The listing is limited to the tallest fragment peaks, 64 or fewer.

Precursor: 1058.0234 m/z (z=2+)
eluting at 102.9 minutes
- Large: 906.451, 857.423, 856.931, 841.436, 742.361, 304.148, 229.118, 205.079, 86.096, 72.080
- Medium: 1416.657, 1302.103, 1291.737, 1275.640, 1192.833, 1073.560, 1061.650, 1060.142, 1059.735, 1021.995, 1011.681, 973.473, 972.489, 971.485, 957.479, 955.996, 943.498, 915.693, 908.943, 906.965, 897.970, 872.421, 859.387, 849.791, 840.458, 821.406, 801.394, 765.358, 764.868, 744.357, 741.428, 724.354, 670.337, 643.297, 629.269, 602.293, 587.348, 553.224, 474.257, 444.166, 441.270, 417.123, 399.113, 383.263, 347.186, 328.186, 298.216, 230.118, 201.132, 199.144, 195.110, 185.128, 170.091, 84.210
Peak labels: 72.080: Imm-V | 86.096: Imm-L/I | 205.079: y2 | 304.148: y3 | 328.186: int VVE | 383.263: int LAVV | 417.123: int DGED | 441.270: int DLLV | 474.257: y5 | 587.348: y6 | 629.269: b6 | 724.354: b7-H2O | 742.361: b7 | 841.436: b8 | 943.498: y9 | 972.489: b9
Interpretation: VDGEDLLVMAENEILAVVEG
Probability: 0.90
Mass error: -6.2 ppm
Bond coverage: 9 of 19
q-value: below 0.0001
From protein: Co-chaperonin GroES (groES, Q88N56)
Location: 78-97
Species: Pseudomonas putida

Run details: The biological source of the sample is Pseudomonas putida KT2440. Sample details: strain: KT2440; material: cell pellet; time: 10 hours. The proteins underwent trypsin digestion. The instrument in this experiment was 6550 iFunnel Q-TOF LC/MS.